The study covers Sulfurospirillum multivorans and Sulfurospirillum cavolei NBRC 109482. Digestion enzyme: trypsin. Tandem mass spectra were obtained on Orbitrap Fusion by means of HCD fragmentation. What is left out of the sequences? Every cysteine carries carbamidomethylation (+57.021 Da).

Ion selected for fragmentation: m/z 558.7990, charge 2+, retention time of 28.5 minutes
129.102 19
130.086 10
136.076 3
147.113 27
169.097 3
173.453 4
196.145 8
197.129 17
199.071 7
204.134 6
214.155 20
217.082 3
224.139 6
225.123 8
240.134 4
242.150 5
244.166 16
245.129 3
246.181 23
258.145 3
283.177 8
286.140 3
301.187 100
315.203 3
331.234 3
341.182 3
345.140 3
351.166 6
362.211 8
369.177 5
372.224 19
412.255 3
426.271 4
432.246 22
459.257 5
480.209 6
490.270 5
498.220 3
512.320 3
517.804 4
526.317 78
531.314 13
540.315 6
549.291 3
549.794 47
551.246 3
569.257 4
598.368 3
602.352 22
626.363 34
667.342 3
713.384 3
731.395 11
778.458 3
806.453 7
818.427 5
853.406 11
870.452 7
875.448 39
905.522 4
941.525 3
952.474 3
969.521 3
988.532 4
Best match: QLGSEAVGEVK, 0.99
PTMs: none
Molecular formula: C47H81N13O18
Mass error: +1.1 ppm
Explained intensity: 46%
Bond coverage: 9 of 10
Source protein: Dinucleotide-utilizing enzyme (SMUL_0255, A0AA86AKH9)
Protein positions: 64-74
Observed mass: 1115.583 Da
Stretches of unproven order: G8-E9
Fragment annotation:
ion	m/z
y1-H2O	129.102
y1-NH3	130.086
y1	147.113
int(SE-H2O)	199.071
a2	214.155
int(SE)	217.082
b2-H2O	224.139
b2-NH3	225.123
int(LGS-H2O)	240.134
b2	242.150
y2	246.181
int(LGS)	258.145
int(VGE)	286.140
int(GSEA)	345.140
b4-NH3	369.177
y4	432.246
b5-NH3	498.220
y5	531.314
p-H2O++	549.794
b6-NH3	569.257
y6	602.352
b7-H2O	667.342
y7-H2O	713.384
y7	731.395
y8	818.427
b9-H2O	853.406
y9	875.448
b10-H2O	952.474
y10	988.532
Likely co-fragmented peptide: RLELNPM[Oxidation]VK (2+, m/z 558.32): y4 490.270, b4 512.320, b5 626.363, b7 870.452, b8 969.521